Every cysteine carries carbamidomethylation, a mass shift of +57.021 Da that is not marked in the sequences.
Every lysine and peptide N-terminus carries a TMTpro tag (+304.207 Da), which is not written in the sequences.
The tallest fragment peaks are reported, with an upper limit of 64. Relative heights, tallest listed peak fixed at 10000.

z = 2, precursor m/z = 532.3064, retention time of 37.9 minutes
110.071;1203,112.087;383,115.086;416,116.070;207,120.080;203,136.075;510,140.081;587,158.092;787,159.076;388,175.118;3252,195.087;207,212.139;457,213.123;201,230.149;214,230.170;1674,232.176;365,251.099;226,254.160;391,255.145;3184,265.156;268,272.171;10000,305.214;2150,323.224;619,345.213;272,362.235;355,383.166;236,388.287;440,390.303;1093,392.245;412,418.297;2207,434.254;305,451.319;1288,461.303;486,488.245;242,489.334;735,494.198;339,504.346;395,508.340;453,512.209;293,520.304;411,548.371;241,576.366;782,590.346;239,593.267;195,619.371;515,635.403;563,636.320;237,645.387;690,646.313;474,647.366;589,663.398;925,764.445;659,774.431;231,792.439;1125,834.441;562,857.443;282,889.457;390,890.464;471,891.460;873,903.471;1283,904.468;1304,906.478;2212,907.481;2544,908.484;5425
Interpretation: LASSEPR (prob. 0.98)
Elemental formula: C39[13C]7H79N11[15N]2O15 | Precursor error: -1.1 ppm | Explained intensity: 50% | Cleavages seen: 6 of 6 | Observed mass: 1062.598 Da | Order not fixed by the main ion series: none
Marked peaks: y1 at 175.12 | y2 at 272.17 | y4 at 488.25 | y6 at 646.31 | b1 at 418.30 | b2 at 489.33 | b3 at 576.37 | b4 at 663.40 | b5 at 792.44 | y1-NH3 at 158.09 | y2-H2O at 254.16 | y2-NH3 at 255.15 | b4-H2O at 645.39 | b5-H2O at 774.43 | a1 at 390.30 | a3 at 548.37 | a4 at 635.40 | a5 at 764.45 | int AS at 159.08 | imm. R-NH3 at 112.09 | tag ion at 305.21

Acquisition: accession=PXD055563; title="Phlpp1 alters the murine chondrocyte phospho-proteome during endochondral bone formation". Organism(s): Mus musculus. Recorded for this sample: material: chondrocytes; extract: total protein (unenriched); fraction: 12. Protein digestion was performed with trypsin. For these measurements the instrument was Orbitrap Fusion Lumos.